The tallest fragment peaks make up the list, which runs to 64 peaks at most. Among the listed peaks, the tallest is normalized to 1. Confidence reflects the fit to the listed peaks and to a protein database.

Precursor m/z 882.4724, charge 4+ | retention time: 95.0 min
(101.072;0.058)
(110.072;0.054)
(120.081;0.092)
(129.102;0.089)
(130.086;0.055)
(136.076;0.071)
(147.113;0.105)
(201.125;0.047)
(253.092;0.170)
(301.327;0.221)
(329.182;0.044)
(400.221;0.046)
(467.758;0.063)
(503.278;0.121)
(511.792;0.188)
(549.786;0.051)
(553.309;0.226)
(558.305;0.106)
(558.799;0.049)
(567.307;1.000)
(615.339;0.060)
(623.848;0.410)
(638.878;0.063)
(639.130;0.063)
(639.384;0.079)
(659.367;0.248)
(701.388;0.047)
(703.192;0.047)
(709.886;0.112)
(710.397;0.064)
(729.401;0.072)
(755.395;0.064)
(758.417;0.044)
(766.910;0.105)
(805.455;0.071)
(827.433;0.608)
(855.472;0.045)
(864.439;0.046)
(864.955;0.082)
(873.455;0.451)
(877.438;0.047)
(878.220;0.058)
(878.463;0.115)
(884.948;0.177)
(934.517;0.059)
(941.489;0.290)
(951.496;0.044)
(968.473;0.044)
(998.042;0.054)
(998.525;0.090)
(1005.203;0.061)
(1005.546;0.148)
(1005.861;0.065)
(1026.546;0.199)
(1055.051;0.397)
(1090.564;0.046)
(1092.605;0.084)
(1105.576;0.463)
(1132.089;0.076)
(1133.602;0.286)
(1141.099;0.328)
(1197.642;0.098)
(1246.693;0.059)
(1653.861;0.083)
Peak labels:
y1 +K: 147.113
y14: 1653.861
y14²⁺: 827.433
y15²⁺ +D: 884.948
y16²⁺ +I: 941.489
y17²⁺ +I: 998.042
y18²⁺ +G: 1026.546
y19²⁺ +G: 1055.051
y20²⁺ +T: 1105.576
y21²⁺ +A: 1141.099
y22²⁺ +I: 1197.642
b2 +DH: 253.092
b8: 934.517
b8²⁺: 467.758
b9 +A: 1005.546
b9²⁺: 503.278
b10 +Q: 1133.602
b10²⁺: 567.307
b11 +I: 1246.693
b11²⁺: 623.848
b12²⁺ +A: 659.367
b13²⁺ +T: 709.886
b15²⁺ +GG: 766.910
y1-H2O: 129.102
y1-NH3: 130.086
y21-H2O²⁺: 1132.089
b10-H2O²⁺: 558.305
b10-NH3²⁺: 558.799
b11-NH3²⁺: 615.339
b14-H2O²⁺: 729.401
precursor-NH3⁴⁺: 878.220
TGGI internal: 329.182
imm(Q): 101.072
imm(H): 110.072
imm(Y): 136.076
precursor-NH3⁴⁺ iso1: 878.463
Suggested sequence: DHGIRLLEAQIATGGIIDPEESHRLPVEVAYK
Confidence: good, 90%
Also possible: none in contention
Modifications: none | Chemical formula: C156H252N44O49 | Bond coverage: 13 of 31 | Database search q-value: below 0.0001 | Source protein: Plectin (Plec, Q9QXS1) | Residues: 4181-4212 | Organism: Mus musculus | Order not fixed by the main ion series: D1-H2, G3-E8, P19-Y31

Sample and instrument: Species sampled: Mus musculus. Sample conditions: strain: C57BL/10J; extract: SDS lysate, MED FASP LysC and trypsin digest. Proteolysis: trypsin. The spectra come from Q Exactive HF, and fragmentation was by HCD.